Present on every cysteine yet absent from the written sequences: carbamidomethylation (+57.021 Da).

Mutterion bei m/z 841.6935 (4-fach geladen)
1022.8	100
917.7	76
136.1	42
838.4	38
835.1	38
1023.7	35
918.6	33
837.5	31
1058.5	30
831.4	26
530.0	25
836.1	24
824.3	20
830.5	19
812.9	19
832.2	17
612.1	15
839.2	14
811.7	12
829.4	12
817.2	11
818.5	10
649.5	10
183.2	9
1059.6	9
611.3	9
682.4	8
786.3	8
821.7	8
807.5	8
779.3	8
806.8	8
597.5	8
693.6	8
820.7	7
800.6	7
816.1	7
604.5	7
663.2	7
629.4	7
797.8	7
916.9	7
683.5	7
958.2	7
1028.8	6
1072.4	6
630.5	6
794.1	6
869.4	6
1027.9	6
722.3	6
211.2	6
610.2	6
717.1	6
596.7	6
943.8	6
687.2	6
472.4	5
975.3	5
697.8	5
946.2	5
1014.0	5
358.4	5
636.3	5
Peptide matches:
#1 N[+0.9840]GDKLATELDYVPLPDNVVGLIHEEWKGIK (prob. 0.60)
Precursor neutral mass: 3362.745 Da
Annotation: 136.1 -> immonium Y; 472.4 -> b9++; 530.0 -> b10++; 611.3 -> b11++; 612.1 -> y16+++; 682.4 -> y18+++; 811.7 -> y14++; 830.5 -> b8; 837.5 -> prec-H2O++++; 917.7 -> y16++; 1022.8 -> y18++; 1058.5 -> b10; 1059.6 -> b10 isotope; 1072.4 -> y19++

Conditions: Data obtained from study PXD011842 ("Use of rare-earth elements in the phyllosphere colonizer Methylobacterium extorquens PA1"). The analysed material came from Methylorubrum extorquens PA1. Recorded for this sample: strain: PA1; material: bacterial cells; setting: in planta (Arabidopsis thaliana phyllosphere). Proteins were digested with trypsin. Note that the data were acquired on Orbitrap Fusion with HCD fragmentation. Low-resolution MS/MS; allow 0.5 m/z on fragment masses.